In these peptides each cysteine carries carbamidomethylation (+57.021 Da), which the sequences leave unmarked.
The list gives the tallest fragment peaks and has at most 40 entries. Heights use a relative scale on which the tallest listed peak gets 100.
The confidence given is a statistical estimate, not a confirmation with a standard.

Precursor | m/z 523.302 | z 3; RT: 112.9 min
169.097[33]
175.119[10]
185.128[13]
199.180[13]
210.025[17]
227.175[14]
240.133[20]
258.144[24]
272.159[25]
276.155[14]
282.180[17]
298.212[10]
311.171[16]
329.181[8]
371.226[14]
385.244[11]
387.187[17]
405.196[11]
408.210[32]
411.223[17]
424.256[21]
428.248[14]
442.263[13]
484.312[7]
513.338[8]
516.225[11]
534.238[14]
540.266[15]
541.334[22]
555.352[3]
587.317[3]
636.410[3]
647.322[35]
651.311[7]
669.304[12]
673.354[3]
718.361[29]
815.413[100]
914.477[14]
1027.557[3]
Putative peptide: GIVSALIVPALEEEK (0.99)
Molecular formula: C71H122N16O23
Monoisotopic mass: 1566.8869 Da
Backbone bonds with an ion: 9 of 14
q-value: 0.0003
Precursor neutral mass: 1566.884 Da
Order taken from the database: G1-A5, E14-K15
Fragment ions:
169.097[33] = int. PA
175.119[10] = unassigned
185.128[13] = int. AL
199.180[13] = int. LI-28
210.025[17] = unassigned
227.175[14] = int. LI
240.133[20] = unassigned
258.144[24] = y2-18
272.159[25] = int. SAL
276.155[14] = y2
282.180[17] = int. PAL
298.212[10] = int. ALI
311.171[16] = unassigned
329.181[8] = unassigned
371.226[14] = int. IVSA
385.244[11] = int. SALI
387.187[17] = y3-18
405.196[11] = y3
408.210[32] = y7(2+)
411.223[17] = int. PALE
424.256[21] = unassigned
428.248[14] = b5
442.263[13] = unassigned
484.312[7] = unassigned
513.338[8] = a6
516.225[11] = y4-18
534.238[14] = y4
540.266[15] = int. PALEE
541.334[22] = b6
555.352[3] = unassigned
587.317[3] = unassigned
636.410[3] = b7-18
647.322[35] = y5
651.311[7] = unassigned
669.304[12] = int. PALEEE
673.354[3] = unassigned
718.361[29] = y6
815.413[100] = y7
914.477[14] = y8
1027.557[3] = y9

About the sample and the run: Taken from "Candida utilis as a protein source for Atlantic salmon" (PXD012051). Sample origin: Salmo salar. Recorded for this sample: material: blood plasma. Peptides were produced with trypsin as the protease. The instrument used was Q Exactive.